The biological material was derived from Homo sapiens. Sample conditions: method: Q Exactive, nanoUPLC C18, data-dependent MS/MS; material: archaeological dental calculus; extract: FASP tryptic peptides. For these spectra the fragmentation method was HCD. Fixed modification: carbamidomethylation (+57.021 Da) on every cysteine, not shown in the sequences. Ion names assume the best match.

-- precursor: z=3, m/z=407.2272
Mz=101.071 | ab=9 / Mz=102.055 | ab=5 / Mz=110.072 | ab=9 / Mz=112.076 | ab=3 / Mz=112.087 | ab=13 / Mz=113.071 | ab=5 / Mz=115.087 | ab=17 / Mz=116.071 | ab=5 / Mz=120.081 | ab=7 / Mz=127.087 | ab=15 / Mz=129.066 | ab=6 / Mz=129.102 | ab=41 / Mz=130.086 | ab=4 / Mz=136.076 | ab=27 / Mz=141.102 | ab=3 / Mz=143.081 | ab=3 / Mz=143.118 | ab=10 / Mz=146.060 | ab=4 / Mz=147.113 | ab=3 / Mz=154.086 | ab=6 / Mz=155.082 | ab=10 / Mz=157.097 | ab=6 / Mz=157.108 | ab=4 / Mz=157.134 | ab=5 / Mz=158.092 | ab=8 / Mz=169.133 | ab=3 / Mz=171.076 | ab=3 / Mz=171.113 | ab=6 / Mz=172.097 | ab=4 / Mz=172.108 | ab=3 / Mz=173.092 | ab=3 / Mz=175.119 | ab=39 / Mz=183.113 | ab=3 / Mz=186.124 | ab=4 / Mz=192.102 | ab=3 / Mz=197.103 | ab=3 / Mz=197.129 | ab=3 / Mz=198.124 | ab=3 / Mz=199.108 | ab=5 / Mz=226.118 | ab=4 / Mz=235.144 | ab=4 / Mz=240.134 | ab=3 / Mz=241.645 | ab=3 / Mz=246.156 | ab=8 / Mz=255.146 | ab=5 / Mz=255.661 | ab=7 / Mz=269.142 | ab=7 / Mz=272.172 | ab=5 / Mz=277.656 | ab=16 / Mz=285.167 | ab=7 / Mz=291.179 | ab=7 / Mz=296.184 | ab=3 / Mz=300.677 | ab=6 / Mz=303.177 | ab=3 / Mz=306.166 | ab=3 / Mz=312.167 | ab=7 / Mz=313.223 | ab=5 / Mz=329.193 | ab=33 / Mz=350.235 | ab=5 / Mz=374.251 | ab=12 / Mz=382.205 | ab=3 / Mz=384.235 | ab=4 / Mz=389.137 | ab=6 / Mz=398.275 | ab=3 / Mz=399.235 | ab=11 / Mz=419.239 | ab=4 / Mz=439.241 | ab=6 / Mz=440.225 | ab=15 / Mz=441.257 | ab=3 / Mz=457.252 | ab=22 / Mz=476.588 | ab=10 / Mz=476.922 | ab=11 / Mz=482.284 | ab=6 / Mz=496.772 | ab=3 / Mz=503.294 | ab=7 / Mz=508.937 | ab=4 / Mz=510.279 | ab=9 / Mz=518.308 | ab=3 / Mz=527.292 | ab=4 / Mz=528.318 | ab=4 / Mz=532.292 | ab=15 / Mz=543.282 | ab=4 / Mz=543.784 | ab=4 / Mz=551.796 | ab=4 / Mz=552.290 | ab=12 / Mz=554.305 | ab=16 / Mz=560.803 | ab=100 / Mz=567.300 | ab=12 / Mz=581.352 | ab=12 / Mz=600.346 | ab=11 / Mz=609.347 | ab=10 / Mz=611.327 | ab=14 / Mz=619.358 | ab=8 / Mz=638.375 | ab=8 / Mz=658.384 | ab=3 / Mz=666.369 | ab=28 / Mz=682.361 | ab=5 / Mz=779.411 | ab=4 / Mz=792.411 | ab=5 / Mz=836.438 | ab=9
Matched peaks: 175.119: y1 +R | 272.172: y2 +P | 329.193: y3 +G | 457.252: y4 +Q | 554.305: y5 +P | 277.656: y5 2+ | 611.327: y6 +G | 306.166: y6 2+ | 682.361: y7 +A | 779.411: y8 +P | 836.438: y9 +G | 496.772: y10 2+ +R | 532.292: y11 2+ +A | 560.803: y12 2+ +G | 157.097: b2 +VG | 384.235: b4 +AR | 441.257: b5 +G | 609.347: b7 +PA | 666.369: b8 +G | 157.108: y1-H2O | 158.092: y1-NH3 | 255.146: y2-NH3 | 312.167: y3-NH3 | 439.241: y4-H2O | 440.225: y4-NH3 | 269.142: y5-NH3 2+ | 552.290: y12-NH3 2+ | 129.102: a2 | 581.352: a7 | 638.375: a8 | 127.087: GP-CO internal | 129.066: GA internal | 155.082: GP internal | 198.124: PQ-CO internal | 226.118: PQ internal | 285.167: GAR internal | 101.071: Imm-Q | 112.087: Imm-R-NH3
Top candidate: VGARGPAGPQGPR (confidence 0.99)
Modifications: none
Error: +1.3 ppm
Explained intensity: 60%
Protein match: Collagen alpha-1(I) chain (COL1A1, P02452)
Protein positions: 1081-1093
Observed mass: 1218.660 Da
Residues whose order the peaks leave open: none